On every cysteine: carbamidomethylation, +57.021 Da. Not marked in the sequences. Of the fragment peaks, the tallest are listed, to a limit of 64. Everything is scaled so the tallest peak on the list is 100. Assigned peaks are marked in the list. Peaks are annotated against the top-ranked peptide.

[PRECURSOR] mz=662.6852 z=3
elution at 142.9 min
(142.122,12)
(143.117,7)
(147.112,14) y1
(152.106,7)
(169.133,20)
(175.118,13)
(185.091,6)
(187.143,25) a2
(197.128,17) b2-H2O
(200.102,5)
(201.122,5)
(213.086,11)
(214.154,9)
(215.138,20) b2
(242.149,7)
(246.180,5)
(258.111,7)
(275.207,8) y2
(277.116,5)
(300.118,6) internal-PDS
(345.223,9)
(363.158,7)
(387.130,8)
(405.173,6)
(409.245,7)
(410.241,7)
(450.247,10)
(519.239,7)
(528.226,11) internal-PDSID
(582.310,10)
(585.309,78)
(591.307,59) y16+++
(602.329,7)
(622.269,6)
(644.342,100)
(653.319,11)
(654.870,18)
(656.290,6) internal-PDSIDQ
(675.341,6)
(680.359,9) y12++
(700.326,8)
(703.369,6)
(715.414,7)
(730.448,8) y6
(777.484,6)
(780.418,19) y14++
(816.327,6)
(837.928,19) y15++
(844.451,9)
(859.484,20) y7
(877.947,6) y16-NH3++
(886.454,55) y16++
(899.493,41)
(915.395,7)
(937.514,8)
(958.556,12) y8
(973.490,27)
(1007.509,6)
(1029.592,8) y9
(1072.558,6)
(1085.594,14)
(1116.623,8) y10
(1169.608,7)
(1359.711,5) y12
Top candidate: LTPDSIDQSAVEDQVIKK
Est. probability: 99%
Runners-up: none close
Mods: none
Formula: C85H144N22O32
Theoretical neutral mass: 1985.0317 Da
Precursor mass error: +1.0 ppm
Intensity explained: 37%
Bond coverage: 11 of 17
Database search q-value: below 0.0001
Neutral mass: 1985.034 Da
Stretches of unproven order: L1-T2, S5-I6, D7-Q8, D13-I16
Likely interfering peptide: CPECGLVVYVK [z=2] - y2 246.180, b3 387.130, y3 409.245, y7 777.484, y8 937.514

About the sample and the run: Sample conditions: organism: Synechococcus; treatment: cyanophage infection. The digestion used trypsin. Acquired on Q Exactive with HCD.